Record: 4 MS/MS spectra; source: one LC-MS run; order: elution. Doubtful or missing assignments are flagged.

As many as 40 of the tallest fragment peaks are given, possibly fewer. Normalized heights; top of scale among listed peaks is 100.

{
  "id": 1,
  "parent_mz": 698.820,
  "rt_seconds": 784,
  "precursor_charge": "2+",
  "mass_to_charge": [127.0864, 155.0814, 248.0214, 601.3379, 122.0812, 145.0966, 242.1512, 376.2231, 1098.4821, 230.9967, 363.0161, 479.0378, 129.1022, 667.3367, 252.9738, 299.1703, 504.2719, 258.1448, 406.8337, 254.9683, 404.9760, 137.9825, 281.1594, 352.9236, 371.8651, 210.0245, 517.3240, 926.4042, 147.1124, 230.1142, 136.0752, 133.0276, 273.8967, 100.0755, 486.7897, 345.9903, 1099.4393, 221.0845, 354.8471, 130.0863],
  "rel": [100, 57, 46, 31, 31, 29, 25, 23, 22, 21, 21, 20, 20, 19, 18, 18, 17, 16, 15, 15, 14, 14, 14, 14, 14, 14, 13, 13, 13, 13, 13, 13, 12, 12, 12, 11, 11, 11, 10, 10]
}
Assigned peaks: none
Best candidate: unknown

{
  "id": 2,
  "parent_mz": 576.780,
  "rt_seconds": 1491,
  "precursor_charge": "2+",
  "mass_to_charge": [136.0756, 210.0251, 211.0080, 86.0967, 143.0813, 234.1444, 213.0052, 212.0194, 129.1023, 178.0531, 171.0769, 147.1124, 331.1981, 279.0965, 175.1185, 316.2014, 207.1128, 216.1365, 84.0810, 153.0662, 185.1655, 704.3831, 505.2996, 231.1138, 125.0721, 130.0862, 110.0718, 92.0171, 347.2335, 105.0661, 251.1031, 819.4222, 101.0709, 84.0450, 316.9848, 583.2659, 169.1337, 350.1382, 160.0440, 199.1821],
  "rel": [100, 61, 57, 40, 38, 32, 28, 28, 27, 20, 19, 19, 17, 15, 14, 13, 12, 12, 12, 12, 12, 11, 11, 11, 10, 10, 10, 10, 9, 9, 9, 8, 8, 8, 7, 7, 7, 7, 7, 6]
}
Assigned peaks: immonium Y (136.0756), immonium L/I (86.0967), a2 (143.0813), y2 (234.1444), y1-H2O (129.1023), b2 (171.0769), y1 (147.1124), internal YD (279.0965), y2-H2O (216.1365), immonium K-NH3 (84.0810), b2-H2O (153.0662), y7 (704.3831), y5 (505.2996), y1-NH3 (130.0862), y3 (347.2335), internal YD-CO (251.1031), y8 (819.4222), immonium Q (101.0709), immonium Q-NH3 (84.0450), internal AYD (350.1382)
Best candidate: [Acetyl]-GAYDAQGTLSK
Assignment confidence: 75%
Could also be: none

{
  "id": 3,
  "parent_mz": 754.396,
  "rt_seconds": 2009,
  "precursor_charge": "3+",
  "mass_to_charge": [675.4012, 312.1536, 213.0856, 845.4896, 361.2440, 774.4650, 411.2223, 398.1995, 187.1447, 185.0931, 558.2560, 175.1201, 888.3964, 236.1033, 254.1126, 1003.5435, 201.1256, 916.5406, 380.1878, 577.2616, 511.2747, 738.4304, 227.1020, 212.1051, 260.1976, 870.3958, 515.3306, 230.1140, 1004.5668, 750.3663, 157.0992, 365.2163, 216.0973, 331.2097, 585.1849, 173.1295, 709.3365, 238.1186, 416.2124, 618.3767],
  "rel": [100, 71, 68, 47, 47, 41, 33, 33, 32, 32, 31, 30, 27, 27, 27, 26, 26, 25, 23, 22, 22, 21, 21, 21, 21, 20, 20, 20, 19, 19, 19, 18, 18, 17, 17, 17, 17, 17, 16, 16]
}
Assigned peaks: none
Best candidate: none found

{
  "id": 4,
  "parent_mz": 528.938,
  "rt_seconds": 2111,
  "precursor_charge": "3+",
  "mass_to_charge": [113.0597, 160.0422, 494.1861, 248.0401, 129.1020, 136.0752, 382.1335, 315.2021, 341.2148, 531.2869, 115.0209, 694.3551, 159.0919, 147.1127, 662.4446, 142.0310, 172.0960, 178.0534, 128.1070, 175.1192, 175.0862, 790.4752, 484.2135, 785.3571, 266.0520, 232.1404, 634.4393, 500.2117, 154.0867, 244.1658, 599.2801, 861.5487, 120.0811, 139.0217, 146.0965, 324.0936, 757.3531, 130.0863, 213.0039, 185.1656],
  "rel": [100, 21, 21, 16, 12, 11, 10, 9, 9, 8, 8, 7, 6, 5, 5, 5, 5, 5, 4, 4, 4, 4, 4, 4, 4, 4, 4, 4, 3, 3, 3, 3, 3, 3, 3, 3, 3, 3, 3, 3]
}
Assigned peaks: y1-H2O (129.1020), y3 (315.2021), immonium W (159.0919), y1 (147.1127), b6 (785.3571), b4 (500.2117), b5 (599.2801), y1-NH3 (130.0863)
Best candidate: [Acetyl]-RGDEVWIEKDPAK
Assignment confidence: 35%
Could also be: none

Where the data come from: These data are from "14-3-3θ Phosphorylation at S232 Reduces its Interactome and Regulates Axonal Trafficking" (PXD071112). Taxon: Mus musculus. Sample details: material: cerebral cortex; genotype: Cre control; sex: male; time: 3 months of age; extract: anti-14-3-3θ immunoprecipitation. Enzyme: trypsin. Tandem mass spectra were obtained on LTQ Orbitrap Velos by means of HCD fragmentation.